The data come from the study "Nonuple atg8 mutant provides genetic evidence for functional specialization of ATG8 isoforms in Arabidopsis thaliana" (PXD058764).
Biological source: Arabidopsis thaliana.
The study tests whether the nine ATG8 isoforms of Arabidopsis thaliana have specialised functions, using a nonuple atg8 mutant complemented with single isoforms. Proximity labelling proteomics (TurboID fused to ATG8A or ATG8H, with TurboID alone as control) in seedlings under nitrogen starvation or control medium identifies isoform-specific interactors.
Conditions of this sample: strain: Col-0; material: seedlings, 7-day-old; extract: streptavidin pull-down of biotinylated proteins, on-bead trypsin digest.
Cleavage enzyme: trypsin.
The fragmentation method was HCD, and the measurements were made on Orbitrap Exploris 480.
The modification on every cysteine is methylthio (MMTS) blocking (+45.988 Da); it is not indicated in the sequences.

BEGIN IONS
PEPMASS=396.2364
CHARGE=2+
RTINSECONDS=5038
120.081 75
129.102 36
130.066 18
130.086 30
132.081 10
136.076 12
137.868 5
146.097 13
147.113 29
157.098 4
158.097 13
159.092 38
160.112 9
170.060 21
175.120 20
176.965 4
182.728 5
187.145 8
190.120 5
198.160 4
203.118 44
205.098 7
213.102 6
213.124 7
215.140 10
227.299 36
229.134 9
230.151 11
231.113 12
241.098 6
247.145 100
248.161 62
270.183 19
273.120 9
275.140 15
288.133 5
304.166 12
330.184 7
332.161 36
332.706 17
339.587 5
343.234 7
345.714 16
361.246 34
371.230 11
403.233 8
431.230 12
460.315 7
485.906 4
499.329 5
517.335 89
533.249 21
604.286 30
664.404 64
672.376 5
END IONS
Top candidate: (+26.02)-TFGVLTK [90%]
Mods: an acetaldehyde adduct on the N-terminus
Monoisotopic mass: 790.4589 Da
Precursor mass error: -0.8 ppm
Share of listed intensity explained: 64%
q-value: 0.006
Precursor neutral mass: 790.458 Da
Fragment matches:
F immonium 120.081
y1-H2O 129.102
y1-NH3 130.086
y1 147.113
GV internal 157.098
LT-CO internal 187.145
FG internal 205.098
LT internal 215.140
y2-H2O 230.151
a2 247.145
y2 248.161
GVL internal 270.183
b2 275.140
a3 304.166
b3 332.161
y6++ 332.706
y3-H2O 343.234
y3 361.246
GVLT internal 371.230
a4 403.233
b4 431.230
y4 460.315
y5-H2O 499.329
y5 517.335
y6 664.404